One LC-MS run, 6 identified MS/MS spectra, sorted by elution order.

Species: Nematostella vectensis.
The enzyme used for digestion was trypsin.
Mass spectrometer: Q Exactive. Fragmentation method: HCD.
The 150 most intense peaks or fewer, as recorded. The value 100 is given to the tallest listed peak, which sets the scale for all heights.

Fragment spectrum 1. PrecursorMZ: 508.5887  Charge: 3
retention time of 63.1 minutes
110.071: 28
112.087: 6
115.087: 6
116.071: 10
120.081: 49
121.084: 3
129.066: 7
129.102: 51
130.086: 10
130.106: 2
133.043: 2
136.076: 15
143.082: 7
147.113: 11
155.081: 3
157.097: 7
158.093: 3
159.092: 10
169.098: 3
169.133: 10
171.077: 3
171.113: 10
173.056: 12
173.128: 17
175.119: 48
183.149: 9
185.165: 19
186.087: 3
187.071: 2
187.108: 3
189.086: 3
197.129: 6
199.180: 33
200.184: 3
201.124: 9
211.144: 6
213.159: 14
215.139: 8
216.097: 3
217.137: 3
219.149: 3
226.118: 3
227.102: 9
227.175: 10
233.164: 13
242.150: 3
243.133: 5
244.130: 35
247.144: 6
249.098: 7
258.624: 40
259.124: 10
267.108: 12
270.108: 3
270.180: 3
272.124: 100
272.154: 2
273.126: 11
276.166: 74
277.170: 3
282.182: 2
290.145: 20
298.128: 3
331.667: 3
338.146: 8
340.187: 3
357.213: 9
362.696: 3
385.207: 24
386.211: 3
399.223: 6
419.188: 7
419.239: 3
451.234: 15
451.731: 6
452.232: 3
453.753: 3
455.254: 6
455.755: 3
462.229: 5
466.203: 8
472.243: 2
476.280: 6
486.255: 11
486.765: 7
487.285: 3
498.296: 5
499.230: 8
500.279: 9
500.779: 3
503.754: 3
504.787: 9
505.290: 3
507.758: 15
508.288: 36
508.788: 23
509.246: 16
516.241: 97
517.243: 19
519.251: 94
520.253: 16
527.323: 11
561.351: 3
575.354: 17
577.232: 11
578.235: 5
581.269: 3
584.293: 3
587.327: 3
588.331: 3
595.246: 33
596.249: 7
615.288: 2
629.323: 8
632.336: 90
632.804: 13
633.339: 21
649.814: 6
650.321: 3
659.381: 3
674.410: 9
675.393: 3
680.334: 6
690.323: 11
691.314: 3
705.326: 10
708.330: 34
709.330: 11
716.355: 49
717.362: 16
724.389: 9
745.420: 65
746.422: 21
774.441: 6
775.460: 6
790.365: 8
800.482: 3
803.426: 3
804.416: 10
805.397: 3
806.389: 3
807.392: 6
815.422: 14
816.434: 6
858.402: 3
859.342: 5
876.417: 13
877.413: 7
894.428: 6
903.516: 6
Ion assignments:
110.071,immonium H
112.087,immonium R-NH3
158.093,y1-NH3
175.119,y1
249.098,b2-H2O
258.624,y4++
259.124,y4++ iso1
267.108,b2
290.145,y2
298.128,b5++
338.146,b3
340.187,int(LPE)
419.188,y3
466.203,b4
516.241,y4
517.243,y4 iso1
577.232,b5-H2O
578.235,b5-H2O iso1
595.246,b5
596.249,b5 iso1
629.323,y5
680.334,a6
690.323,b6-H2O
708.330,b6
709.330,b6 iso1
716.355,y6
717.362,y6 iso1
790.365,b7-NH3
807.392,b7
815.422,y7
876.417,b8-H2O
894.428,b8
Candidate: EHAQELVSLPEDR as its M+1 isotope
Reliability: firm, 99%
Alternatives: none
Cleavages seen: 11 of 12
Stretches of unproven order: E1-H2

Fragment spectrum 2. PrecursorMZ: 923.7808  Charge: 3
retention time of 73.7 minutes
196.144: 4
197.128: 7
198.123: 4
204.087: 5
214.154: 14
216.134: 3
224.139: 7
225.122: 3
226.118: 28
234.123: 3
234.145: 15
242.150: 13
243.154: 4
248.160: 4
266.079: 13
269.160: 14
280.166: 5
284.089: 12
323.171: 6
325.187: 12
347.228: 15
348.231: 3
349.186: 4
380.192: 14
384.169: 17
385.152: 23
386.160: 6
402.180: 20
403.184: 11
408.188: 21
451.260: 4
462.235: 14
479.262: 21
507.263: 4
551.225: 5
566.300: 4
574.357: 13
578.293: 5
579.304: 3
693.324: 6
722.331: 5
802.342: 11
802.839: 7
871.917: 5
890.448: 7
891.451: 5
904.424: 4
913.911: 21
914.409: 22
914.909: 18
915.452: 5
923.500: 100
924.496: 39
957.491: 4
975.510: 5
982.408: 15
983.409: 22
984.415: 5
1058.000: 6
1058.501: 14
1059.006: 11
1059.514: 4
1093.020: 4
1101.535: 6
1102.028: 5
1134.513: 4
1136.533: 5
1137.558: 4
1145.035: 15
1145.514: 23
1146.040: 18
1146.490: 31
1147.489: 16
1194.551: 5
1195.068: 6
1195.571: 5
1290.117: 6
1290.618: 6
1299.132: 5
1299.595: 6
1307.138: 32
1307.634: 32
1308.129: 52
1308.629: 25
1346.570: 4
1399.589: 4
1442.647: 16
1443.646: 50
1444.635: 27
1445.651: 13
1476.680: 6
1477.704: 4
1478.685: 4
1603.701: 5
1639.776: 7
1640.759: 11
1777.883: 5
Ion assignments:
216.134,y2-H2O
224.139,a3
234.123,b3-H2O
234.145,y2
323.171,int(PPQ)
325.187,int(PQV)
347.228,y3
348.231,y3 iso1
380.192,b4
462.235,b5-NH3
479.262,b5
566.300,b6
574.357,y5
890.448,y8
891.451,y8 iso1
1058.000,y19++
1058.501,y10-NH3
1093.020,y20-NH3++
1101.535,y20++
1102.028,y20++ iso1
1136.533,y21-NH3++
1145.035,y21++
1145.514,b22-H2O++
1194.551,y22++
1307.138,y24++
1307.634,y24++ iso1
1308.129,y24++ iso2
1308.629,y24++ iso3
1476.680,y14
1477.704,b14
1639.776,y15
Candidate: GPPQVSSPQLHYGETNNASNDNILSK as its M+2 isotope
Reliability: good, 85%
Alternatives: none
Cleavages seen: 12 of 25
Stretches of unproven order: G1-P2, P3-Q4, P8-H11, G13-E14, T15-A18, S19-D21, N22-I23, S25-K26

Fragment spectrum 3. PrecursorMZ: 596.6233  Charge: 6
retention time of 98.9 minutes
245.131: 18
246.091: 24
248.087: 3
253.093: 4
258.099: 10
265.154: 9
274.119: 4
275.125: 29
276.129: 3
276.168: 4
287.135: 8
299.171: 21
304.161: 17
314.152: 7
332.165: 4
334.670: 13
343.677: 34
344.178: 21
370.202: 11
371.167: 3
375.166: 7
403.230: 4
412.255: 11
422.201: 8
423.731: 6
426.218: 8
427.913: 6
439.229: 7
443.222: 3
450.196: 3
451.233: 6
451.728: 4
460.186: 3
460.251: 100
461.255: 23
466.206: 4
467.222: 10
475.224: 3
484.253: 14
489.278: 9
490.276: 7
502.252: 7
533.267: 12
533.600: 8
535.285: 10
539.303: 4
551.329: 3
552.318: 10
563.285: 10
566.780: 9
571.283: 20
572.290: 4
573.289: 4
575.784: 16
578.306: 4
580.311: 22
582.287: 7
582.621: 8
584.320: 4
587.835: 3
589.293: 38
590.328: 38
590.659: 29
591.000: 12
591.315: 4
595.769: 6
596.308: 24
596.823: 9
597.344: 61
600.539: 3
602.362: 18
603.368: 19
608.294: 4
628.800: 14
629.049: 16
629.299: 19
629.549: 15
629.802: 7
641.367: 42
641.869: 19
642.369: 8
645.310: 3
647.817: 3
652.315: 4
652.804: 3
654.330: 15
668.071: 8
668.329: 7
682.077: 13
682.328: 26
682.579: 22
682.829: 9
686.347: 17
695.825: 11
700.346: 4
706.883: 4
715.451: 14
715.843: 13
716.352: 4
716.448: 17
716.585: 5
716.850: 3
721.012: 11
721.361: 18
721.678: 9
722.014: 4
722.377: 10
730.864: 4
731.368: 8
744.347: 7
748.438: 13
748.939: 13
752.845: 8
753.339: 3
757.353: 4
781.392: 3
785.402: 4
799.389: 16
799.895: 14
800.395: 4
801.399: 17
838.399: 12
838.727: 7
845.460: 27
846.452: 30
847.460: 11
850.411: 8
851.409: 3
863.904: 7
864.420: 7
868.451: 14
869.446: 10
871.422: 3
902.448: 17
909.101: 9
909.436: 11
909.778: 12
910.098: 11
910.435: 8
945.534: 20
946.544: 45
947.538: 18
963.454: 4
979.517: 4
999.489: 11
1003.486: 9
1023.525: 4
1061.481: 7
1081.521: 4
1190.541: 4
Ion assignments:
275.125,b2
276.129,b2 iso1
287.135,y2-NH3
304.161,y2
334.670,y6-H2O++
343.677,y6++
344.178,y6++ iso1
370.202,b3-H2O
375.166,int(GGYP)
403.230,y3
443.222,y4-NH3
451.233,int(VHDV)
460.251,y4
461.255,y4 iso1
533.267,b14+++
533.600,b14+++ iso1
571.283,y5-H2O
572.290,y5-H2O iso1
582.287,b15+++
582.621,b15+++ iso1
589.293,y5
608.294,b5
686.347,y6
721.012,b19+++
730.864,b13++
731.368,b13++ iso1
799.389,b14++
799.895,b14++ iso1
800.395,b14++ iso2
868.451,b7
909.101,b25+++
909.436,b25+++ iso1
909.778,b25+++ iso2
963.454,y9
999.489,b8
Candidate: HHIGYLFMPHGLGHFMGIDVHDVGGYPEGVER as its M+1 isotope
Reliability: good, 90%
Alternatives: none
Cleavages seen: 15 of 31
Stretches of unproven order: I3-Y5, L6-F7, P9-G13, M16-D19, V20-V23, E31-R32

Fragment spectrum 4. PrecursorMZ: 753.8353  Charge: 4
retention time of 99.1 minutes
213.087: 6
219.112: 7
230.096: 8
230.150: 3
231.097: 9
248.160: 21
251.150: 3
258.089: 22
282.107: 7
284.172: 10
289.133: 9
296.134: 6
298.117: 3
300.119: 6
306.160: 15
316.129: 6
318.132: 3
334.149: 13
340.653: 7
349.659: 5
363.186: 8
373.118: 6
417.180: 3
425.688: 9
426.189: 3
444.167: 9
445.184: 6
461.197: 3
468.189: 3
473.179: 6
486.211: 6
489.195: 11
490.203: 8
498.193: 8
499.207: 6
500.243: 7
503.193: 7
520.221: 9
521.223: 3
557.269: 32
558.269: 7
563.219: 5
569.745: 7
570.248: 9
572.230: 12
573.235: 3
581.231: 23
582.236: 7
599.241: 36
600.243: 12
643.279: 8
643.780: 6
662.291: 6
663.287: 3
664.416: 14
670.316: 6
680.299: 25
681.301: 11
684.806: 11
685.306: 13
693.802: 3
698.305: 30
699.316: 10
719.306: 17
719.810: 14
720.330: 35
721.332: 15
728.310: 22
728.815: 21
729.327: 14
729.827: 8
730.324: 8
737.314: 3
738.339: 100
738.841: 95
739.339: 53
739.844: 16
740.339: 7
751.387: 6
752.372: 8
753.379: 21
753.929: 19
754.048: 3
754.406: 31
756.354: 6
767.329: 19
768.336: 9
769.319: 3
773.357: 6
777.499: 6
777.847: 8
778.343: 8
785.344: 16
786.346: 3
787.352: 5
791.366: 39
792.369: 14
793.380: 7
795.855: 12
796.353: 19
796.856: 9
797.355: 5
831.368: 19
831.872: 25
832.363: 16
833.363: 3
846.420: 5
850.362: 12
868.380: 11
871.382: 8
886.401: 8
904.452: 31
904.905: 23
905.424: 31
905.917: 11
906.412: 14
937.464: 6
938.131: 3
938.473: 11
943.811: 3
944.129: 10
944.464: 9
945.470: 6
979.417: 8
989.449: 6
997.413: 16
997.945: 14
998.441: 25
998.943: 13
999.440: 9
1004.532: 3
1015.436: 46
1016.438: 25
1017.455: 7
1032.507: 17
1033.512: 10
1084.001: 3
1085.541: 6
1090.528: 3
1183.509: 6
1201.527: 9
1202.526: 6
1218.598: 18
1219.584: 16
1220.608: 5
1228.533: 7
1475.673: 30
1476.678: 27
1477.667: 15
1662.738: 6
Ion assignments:
213.087,int(DP)
219.112,int(FA)
230.096,int(PC(+57.02)-CO)
230.150,y2-H2O
231.097,int(TE)
248.160,y2
258.089,int(PC(+57.02))
296.134,b3
298.117,int(EW-H2O)
300.119,b6++
316.129,int(EW)
318.132,int(STE)
340.653,b7-H2O++
349.659,b7++
363.186,y3
373.118,int(DPC(+57.02))
444.167,int(PC(+57.02)W)
473.179,int(YGHD)
498.193,b5
499.207,b10-H2O++
500.243,y4
520.221,int(WFAD)
521.223,int(WFAD) iso1
557.269,y5
558.269,y5 iso1
572.230,int(PC(+57.02)WQ)
573.235,int(PC(+57.02)WQ) iso1
581.231,b6-H2O
582.236,b6-H2O iso1
599.241,b6
600.243,b6 iso1
670.316,a7
680.299,b7-H2O
681.301,b7-H2O iso1
698.305,b7
720.330,y6
721.332,y6 iso1
729.327,y12-H2O++
729.827,y12-H2O++ iso1
730.324,y12-H2O++ iso2
738.339,y12++
738.841,y12++ iso1
739.339,y12++ iso2
739.844,y12++ iso3
756.354,int(PC(+57.02)WQLA)
767.329,b8-H2O
768.336,b8-H2O iso1
773.357,y7-H2O
785.344,b8
786.346,b8 iso1
787.352,y13-NH3++
791.366,y7
792.369,y7 iso1
795.855,y13++
796.353,y13++ iso1
796.856,y13++ iso2
797.355,y13++ iso3
831.368,y14++
831.872,y14++ iso1
868.380,b9-H2O
886.401,b9
904.452,y8
904.905,y15++
997.413,b10-H2O
997.945,y16++
998.441,y16++ iso1
998.943,y16++ iso2
999.440,y16++ iso3
1015.436,b10
1016.438,b10 iso1
1032.507,y9
1033.512,y9 iso1
1183.509,b11-H2O
1201.527,b11
1202.526,b11 iso1
1218.598,y10
1475.673,y12
1476.678,y12 iso1
Candidate: GHTSDTVSTEWFADPC(+57.02)WQLAYGHDTK as its M+3 isotope
Reliability: firm, 99%
Alternatives: none
Cleavages seen: 20 of 25
Stretches of unproven order: G1-T3, S4-D5, P15-C16, T25-K26

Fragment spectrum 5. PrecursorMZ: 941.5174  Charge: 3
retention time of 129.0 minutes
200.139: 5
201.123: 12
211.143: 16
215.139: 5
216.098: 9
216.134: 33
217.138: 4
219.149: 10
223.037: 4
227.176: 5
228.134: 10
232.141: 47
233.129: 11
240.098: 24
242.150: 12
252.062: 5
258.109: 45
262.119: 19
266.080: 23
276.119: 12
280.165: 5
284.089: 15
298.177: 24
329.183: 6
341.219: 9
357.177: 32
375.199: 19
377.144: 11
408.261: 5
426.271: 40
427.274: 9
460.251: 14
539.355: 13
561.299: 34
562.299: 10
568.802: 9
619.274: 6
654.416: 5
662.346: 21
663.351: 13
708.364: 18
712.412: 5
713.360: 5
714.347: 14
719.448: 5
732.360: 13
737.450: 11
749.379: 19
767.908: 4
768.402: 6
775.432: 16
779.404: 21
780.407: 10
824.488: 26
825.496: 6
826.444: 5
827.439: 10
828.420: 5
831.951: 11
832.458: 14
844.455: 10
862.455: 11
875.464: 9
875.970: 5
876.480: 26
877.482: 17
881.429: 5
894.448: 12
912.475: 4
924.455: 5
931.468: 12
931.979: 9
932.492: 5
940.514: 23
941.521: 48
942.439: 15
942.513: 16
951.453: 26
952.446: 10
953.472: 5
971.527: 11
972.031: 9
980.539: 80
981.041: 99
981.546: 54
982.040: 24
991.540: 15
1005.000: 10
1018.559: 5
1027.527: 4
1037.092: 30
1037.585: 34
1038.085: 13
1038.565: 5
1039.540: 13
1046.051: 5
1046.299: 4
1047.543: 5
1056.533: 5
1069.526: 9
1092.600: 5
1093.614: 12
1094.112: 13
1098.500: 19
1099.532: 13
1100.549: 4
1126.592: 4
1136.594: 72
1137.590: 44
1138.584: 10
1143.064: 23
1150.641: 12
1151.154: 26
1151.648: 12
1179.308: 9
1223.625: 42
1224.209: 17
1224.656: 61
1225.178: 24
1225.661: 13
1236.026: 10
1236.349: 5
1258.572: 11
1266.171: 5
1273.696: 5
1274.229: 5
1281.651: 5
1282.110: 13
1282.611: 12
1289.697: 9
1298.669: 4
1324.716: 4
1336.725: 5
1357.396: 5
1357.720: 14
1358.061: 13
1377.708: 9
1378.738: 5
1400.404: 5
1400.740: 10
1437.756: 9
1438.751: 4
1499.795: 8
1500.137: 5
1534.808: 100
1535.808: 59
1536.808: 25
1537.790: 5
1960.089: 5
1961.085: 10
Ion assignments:
200.139,int(NL-CO)
201.123,int(TV)
211.143,int(LP)
215.139,int(TL)
216.134,int(SK)
217.138,int(SK) iso1
227.176,int(LL)
228.134,int(NL)
232.141,y2
258.109,b3-H2O
262.119,int(FN)
276.119,b3
280.165,int(PLS-H2O)
298.177,int(PLS)
341.219,int(NLL)
357.177,b4-H2O
426.271,int(PLSK)
427.274,int(PLSK) iso1
460.251,y4
561.299,y5
562.299,y5 iso1
568.802,y10++
619.274,b6-NH3
662.346,y6
663.351,y6 iso1
732.360,b7-NH3
749.379,b7
767.908,y14++
775.432,y7
831.951,y15++
832.458,y15++ iso1
844.455,b8-H2O
862.455,b8
875.464,y16++
875.970,y16++ iso1
876.480,y8
877.482,y8 iso1
971.527,y18-H2O++
972.031,y18-H2O++ iso1
980.539,y18++
981.041,y18++ iso1
981.546,y18++ iso2
982.040,y18++ iso3
1037.092,y19++
1037.585,y19++ iso1
1038.085,y19++ iso2
1039.540,y9
1093.614,y20++
1094.112,y20++ iso1
1136.594,y10
1137.590,y10 iso1
1138.584,y10 iso2
1150.641,y21++
1223.625,y11
1273.696,y23++
1336.725,y12
1437.756,y13
1438.751,y13 iso1
1534.808,y14
1535.808,y14 iso1
1536.808,y14 iso2
1960.089,y18
1961.085,y18 iso1
Candidate: SSTVFNLLPLSKPTLSPYTLTTLDGR as its M+1 isotope
Reliability: firm, 99%
Alternatives: none
Cleavages seen: 19 of 25
Stretches of unproven order: S1-T3, V4-F5, P9-L10, L23-D24, G25-R26

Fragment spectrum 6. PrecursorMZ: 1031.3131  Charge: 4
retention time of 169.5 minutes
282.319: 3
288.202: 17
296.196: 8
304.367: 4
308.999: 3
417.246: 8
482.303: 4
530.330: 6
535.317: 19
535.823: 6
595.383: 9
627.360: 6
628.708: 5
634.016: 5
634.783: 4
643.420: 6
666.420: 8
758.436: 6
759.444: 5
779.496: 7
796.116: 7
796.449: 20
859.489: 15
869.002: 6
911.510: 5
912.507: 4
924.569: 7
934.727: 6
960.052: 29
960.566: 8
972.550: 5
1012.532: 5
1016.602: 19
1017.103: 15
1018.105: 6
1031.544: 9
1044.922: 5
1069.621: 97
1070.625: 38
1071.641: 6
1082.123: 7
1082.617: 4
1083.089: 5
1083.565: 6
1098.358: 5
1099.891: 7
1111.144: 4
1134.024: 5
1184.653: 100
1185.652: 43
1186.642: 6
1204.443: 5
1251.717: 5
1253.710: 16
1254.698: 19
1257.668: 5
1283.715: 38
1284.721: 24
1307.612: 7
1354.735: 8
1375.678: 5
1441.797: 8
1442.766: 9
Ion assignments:
288.202,y2
296.196,int(PVV)
417.246,y3
530.330,y4
535.317,y9++
535.823,y9++ iso1
595.383,int(PVVSVI)
627.360,b11++
643.420,y5
758.436,y6
759.444,y6 iso1
859.489,y7
960.052,b18++
1012.532,b9
1016.602,b19++
1017.103,b19++ iso1
1069.621,y9
1070.625,y9 iso1
1082.123,b20++
1082.617,b20++ iso1
1184.653,y10
1185.652,y10 iso1
1253.710,b11
1283.715,y11
1284.721,y11 iso1
1441.797,y13
Candidate: DLLEDKLANKIPVVSVIAIMGTTEESAVDPLTDILELR as its M+1 isotope
Reliability: good, 90%
Alternatives: none
Cleavages seen: 15 of 37
Stretches of unproven order: D1-N9, K10-I11, P12-A18, G21-E25, S26-A27, P30-L31, L37-R38